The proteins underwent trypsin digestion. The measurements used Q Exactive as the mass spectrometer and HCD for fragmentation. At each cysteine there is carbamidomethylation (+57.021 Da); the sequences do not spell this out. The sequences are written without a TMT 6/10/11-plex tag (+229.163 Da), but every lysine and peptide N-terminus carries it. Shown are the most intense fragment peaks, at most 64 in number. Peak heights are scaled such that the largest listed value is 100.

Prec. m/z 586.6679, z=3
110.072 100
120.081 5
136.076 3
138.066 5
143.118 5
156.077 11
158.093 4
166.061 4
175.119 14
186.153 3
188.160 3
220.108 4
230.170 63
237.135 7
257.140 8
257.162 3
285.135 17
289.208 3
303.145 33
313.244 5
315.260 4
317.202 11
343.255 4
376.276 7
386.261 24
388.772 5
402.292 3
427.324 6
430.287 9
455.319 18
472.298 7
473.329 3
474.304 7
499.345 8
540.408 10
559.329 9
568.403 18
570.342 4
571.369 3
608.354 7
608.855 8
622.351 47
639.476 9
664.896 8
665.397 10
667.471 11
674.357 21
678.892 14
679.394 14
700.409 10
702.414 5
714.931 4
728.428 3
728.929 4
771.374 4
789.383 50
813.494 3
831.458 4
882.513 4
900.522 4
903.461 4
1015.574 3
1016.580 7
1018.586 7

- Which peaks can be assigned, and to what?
  y2 +HF 303.15, b1 +S 317.20, b2 +L 430.29, b3 +E 559.33, b4 +D 674.36, b5 +D 789.38, b7^2 +PK 622.35, b8^2 +L 678.89, b9^2 +V 728.43, y2-H2O 285.14, b5-H2O 771.37, a1 289.21, a2 402.29, int. VH 237.14, int. PK-CO 427.32, int. PK 455.32, int. PKL 568.40, int. DPK 570.34, int. PKLV 667.47, imm H 110.07, imm F 120.08, cleaved tag 230.17, b8^2 isotope 679.39, b9^2 isotope 728.93

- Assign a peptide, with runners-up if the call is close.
  #1 SLEDDPKLVHF (confidence 99%)

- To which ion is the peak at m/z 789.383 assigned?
  Peak m/z 789.383 -> b5: the first 5 residues (SLEDD), charge 1+.